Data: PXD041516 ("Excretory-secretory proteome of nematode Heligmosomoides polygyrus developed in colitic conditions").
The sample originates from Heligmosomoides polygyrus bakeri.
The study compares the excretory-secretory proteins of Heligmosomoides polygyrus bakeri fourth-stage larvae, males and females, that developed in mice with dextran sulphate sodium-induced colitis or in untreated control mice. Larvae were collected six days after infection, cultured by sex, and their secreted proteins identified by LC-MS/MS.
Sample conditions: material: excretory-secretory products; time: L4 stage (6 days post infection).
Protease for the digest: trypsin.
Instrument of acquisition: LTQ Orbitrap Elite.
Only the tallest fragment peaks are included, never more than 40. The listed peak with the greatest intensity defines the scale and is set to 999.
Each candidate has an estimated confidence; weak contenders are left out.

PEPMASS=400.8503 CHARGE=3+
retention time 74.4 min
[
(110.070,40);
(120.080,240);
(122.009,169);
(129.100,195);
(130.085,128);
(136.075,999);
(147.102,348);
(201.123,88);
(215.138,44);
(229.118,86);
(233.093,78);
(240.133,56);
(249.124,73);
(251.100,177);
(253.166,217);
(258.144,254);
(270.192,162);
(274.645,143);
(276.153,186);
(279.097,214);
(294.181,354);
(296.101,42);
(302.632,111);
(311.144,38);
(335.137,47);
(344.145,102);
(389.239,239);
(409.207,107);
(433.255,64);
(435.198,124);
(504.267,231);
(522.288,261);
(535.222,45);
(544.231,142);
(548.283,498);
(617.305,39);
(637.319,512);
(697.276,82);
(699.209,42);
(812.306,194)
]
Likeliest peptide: LRYDC(+45.99)DLEK
Reliability: firm, 99%
Modified residues: methylthio (MMTS) blocking on C5; Calculated monoisotopic mass: 1199.5315 Da; Share of listed intensity explained: 60%; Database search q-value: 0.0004; Protein: Venom allergen/ancylostoma secreted protein-like 12 (G4XWY0); Protein positions: 303-311
Marked peaks:
| m/z | ion |
|---|---|
| 276.153 | y2 |
| 389.239 | y3 |
| 504.267 | y4 |
| 544.231 | y8++ |
| 270.192 | b2 |
| 433.255 | b3 |
| 548.283 | b4 |
| 274.645 | b4++ |
| 697.276 | b5 |
| 812.306 | b6 |
| 129.100 | y1-H2O |
| 130.085 | y1-NH3 |
| 258.144 | y2-H2O |
| 535.222 | y8-H2O++ |
| 253.166 | b2-NH3 |
| 201.123 | internal-DL-CO |
| 229.118 | internal-DL |
| 279.097 | internal-YD |
| 435.198 | internal-RYD |
| 136.075 | Y immonium |